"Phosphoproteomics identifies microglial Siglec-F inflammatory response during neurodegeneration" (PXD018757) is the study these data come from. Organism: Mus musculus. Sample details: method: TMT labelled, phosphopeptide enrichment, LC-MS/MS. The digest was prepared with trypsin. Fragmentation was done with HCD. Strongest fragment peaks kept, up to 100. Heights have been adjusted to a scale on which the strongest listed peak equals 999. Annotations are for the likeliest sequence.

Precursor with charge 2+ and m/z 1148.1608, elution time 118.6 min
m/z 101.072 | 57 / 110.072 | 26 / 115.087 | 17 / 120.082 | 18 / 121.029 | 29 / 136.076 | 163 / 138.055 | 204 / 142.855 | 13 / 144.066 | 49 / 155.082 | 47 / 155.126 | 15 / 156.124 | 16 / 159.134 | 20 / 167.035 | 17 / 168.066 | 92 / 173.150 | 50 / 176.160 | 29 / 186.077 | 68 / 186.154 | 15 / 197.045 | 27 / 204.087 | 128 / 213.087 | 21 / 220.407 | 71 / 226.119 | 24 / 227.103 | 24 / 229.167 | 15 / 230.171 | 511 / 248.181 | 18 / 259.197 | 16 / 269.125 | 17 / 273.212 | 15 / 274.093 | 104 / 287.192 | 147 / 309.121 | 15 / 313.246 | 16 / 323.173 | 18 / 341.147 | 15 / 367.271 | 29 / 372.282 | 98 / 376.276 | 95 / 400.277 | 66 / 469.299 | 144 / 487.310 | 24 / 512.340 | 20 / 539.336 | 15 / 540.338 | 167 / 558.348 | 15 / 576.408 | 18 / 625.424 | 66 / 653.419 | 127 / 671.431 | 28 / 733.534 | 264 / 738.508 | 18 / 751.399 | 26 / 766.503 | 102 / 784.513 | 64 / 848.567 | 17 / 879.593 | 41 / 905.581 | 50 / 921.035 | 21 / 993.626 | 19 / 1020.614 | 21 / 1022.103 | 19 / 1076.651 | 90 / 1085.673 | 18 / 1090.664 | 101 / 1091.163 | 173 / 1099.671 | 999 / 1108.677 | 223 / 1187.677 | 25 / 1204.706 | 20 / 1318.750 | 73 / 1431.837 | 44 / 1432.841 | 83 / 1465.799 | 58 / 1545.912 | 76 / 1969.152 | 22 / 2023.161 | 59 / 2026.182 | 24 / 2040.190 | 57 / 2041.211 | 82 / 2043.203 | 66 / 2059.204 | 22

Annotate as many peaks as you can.
  376.276 y(1) +K[TMT6plex]
  733.534 y(2) +K[TMT6plex]
  848.567 y(3) +D
  905.581 y(4) +G
  1076.651 y(6) +GN
  1204.706 y(7) +Q
  1318.750 y(8) +N
  1431.837 y(9) +L
  287.192 b(1) +[TMT6plex]-G
  400.277 b(2) +I
  751.399 b(5) +S[Phospho]AL
  1187.677 y(7)-NH3
  469.299 b(3)-H3PO4
  540.338 b(4)-H3PO4
  653.419 b(5)-H3PO4
  766.503 b(6)-H3PO4
  879.593 b(7)-H3PO4
  993.626 b(8)-H3PO4
  259.197 a(1)
  372.282 a(2)
  101.072 imm(Q)
  230.171 intact tag

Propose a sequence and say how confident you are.
[TMT6plex]-GIS[Phospho]ALLLNQGNGDK[TMT6plex]K[TMT6plex] (0.99)

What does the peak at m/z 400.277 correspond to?
Ion: b(2). m/z: 400.277. Corresponds to the first 2 residues (GI), charge 1+.

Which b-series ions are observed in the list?
b1, b2 and b5.

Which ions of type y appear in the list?
y1, y2, y3, y4, y6, y7, y8 and y9.